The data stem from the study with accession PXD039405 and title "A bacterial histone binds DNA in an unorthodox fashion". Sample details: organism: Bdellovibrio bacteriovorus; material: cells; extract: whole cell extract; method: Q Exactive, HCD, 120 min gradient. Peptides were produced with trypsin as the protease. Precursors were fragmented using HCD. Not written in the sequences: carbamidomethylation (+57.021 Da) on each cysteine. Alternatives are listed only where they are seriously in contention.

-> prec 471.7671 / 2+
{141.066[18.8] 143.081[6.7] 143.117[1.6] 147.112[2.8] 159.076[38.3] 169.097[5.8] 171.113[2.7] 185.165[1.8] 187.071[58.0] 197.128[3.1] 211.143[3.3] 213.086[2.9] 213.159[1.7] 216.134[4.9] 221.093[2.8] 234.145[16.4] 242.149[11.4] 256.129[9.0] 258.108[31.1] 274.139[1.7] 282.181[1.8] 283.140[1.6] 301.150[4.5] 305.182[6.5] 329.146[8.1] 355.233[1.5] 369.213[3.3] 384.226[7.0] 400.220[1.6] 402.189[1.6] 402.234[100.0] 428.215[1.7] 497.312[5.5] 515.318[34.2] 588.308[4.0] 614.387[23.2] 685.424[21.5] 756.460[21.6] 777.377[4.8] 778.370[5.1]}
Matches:
1. GEAAVLPASK (99%)
Molecular formula: C41H71N11O14
Mass error: +1.5 ppm
Matched intensity: 90%
Bonds covered: 8 of 9
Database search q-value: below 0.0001
Precursor neutral mass: 941.520 Da
Annotation:
{141.066[18.8][none] 143.081[6.7][internal-AA] 143.117[1.6][internal-AV-CO] 147.112[2.8][y1] 159.076[38.3][a2] 169.097[5.8][internal-PA] 171.113[2.7][internal-AV] 185.165[1.8][internal-VL-CO] 187.071[58.0][b2] 197.128[3.1][none] 211.143[3.3][internal-LP] 213.086[2.9][none] 213.159[1.7][internal-VL] 216.134[4.9][y2-H2O] 221.093[2.8][none] 234.145[16.4][y2] 242.149[11.4][internal-AAV] 256.129[9.0][internal-PAS] 258.108[31.1][b3] 274.139[1.7][none] 282.181[1.8][internal-LPA] 283.140[1.6][none] 301.150[4.5][a4] 305.182[6.5][y3] 329.146[8.1][b4] 355.233[1.5][internal-AAVL] 369.213[3.3][internal-LPAS] 384.226[7.0][y4-H2O] 400.220[1.6][a5] 402.189[1.6][none] 402.234[100.0][y4] 428.215[1.7][b5] 497.312[5.5][y5-H2O] 515.318[34.2][y5] 588.308[4.0][none] 614.387[23.2][y6] 685.424[21.5][y7] 756.460[21.6][y8] 777.377[4.8][none] 778.370[5.1][none]}